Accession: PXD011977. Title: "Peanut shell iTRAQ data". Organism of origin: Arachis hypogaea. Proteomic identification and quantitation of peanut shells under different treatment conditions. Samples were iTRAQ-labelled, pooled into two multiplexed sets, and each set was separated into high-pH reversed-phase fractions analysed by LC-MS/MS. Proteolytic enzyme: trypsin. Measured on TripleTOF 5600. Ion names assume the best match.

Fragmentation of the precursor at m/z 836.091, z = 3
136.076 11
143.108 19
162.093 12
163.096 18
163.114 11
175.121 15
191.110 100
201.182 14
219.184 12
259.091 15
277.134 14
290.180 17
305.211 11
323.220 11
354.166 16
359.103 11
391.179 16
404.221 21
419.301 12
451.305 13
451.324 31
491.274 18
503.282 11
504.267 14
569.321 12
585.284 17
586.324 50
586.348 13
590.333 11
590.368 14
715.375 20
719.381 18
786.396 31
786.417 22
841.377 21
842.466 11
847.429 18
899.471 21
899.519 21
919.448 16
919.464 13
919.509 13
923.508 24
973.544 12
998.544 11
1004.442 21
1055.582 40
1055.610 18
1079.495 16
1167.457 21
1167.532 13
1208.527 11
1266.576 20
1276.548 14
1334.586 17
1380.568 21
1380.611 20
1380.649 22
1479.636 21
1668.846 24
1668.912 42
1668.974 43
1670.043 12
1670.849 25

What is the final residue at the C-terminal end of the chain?
Arginine, i.e. R.

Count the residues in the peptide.
22 residues in total.

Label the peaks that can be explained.
175.121 y1; 586.324 y6; 715.375 y7; 786.417 y8; 998.544 y10; 1055.582 y11; 491.274 b2; 719.381 b4; 919.464 b6; 1079.495 b7; 1208.527 b8; 569.321 y12-NH3(2+); 1334.586 b10-H2O; 305.211 tag ion

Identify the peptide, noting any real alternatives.
[+304.2054]-DAVEEAC[+57.0215]ESGVGVIAEPGGSIR
Estimated confidence: 0.99